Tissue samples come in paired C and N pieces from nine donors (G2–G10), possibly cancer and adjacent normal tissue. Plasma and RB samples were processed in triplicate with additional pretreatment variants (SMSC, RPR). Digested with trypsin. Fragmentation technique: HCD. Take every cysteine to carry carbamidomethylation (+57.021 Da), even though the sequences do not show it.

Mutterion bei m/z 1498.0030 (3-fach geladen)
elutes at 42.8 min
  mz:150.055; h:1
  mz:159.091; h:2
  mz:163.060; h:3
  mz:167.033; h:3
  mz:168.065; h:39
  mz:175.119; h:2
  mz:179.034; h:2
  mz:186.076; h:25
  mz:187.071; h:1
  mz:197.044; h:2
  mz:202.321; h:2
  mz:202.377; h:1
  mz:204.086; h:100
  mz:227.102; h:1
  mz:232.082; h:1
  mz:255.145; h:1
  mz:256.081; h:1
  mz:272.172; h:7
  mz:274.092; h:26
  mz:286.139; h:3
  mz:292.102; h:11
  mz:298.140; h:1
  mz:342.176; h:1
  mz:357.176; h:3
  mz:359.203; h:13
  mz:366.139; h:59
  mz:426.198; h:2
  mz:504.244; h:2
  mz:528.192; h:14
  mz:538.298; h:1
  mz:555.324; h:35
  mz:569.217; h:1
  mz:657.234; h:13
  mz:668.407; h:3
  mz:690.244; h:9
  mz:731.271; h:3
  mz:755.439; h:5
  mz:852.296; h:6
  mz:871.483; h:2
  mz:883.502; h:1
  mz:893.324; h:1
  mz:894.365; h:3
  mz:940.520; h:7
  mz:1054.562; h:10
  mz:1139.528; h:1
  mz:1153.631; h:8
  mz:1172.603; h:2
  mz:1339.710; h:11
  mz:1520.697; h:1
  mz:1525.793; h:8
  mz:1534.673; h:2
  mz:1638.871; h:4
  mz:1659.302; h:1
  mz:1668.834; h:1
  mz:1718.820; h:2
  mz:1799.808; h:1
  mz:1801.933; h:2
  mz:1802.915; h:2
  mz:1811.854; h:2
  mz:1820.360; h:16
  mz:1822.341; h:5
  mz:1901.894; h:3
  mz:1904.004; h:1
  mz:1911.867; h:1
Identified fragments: 159.091 -> immonium W, 168.065 -> HexNAc-2H2O oxonium, 175.119 -> y1, 186.076 -> HexNAc-H2O oxonium, 187.071 -> b2, 204.086 -> HexNAc oxonium, 227.102 -> int EP, 255.145 -> y2-NH3, 272.172 -> y2, 286.139 -> b3, 298.140 -> int PEA, 342.176 -> y3-NH3, 357.176 -> b4, 359.203 -> y3, 366.139 -> HexHexNAc oxonium, 426.198 -> int PEAQ, 504.244 -> b5, 528.192 -> Hex2HexNAc oxonium, 538.298 -> y5-NH3, 555.324 -> y5, 668.407 -> y6, 755.439 -> y7, 883.502 -> y8, 894.365 -> b8, 940.520 -> y9, 1054.562 -> y10, 1153.631 -> y11, 1339.710 -> y12, 1525.793 -> y13, 1638.871 -> y14, 1718.820 -> Y0²⁺, 1801.933 -> y15, 1820.360 -> Y1²⁺
Peptide: DAVAFTCEPEAQNTTYLWWVNGQSLPVSPR with an N-glycan of about 1054 Da, composition not settled, taking the precursor as the M+1 isotope peak
Confidence: high
Precursor neutral mass: 4490.987 Da